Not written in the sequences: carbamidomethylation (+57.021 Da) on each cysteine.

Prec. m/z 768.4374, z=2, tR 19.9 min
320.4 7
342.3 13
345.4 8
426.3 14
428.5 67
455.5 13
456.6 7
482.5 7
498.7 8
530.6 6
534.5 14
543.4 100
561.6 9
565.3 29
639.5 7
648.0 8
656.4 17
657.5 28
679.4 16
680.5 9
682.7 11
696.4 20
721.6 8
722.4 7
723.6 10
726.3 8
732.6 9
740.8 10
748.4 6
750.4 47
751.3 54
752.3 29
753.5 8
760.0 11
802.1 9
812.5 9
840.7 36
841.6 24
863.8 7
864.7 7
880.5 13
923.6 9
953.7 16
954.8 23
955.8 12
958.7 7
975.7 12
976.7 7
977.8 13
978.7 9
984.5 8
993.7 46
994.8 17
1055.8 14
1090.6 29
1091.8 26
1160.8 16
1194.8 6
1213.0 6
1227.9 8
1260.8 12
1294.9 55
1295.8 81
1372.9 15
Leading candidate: QLPEDIALIDPLAK, probability 0.99
Modified residues: none; Elemental formula: C70H118N16O22; Monoisotopic mass: 1534.8607 Da; Precursor error: -0.3 ppm; Intensity explained: 46%; Cleavages seen: 6 of 13; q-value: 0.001; Order taken from the database: Q1-L2, P3-D5, A7-L8, P11-K14
Fragment ions: 543.4 -> y(5), 428.5 -> y(4), 1294.9 -> y(12), 993.7 -> b(9), 840.7 -> y(8), 1090.6 -> b(10)-H2O, 565.3 -> b(5)-H2O, 841.6 -> y(8)+i, 696.4 -> b(6), 656.4 -> y(6), 994.8 -> b(9)+i, 679.4 -> b(6)-NH3, 953.7 -> y(9), 1372.9 -> b(13)-NH3, 880.5 -> b(8), 975.7 -> b(9)-H2O, 680.5 -> b(6)-NH3+i, 648.0 -> y(12)²⁺, 639.5 -> y(6)-NH3

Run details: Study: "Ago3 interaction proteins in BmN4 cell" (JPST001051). The sample was prepared from Bombyx mori. Sample details: strain: BmN4; material: cell lysate; extract: anti-Ago3 immunoprecipitate. Proteolysis: trypsin. Peptides were fragmented with CID and the spectra were recorded on LTQ Orbitrap Velos. The fragment scans are low resolution (about ±0.5 m/z).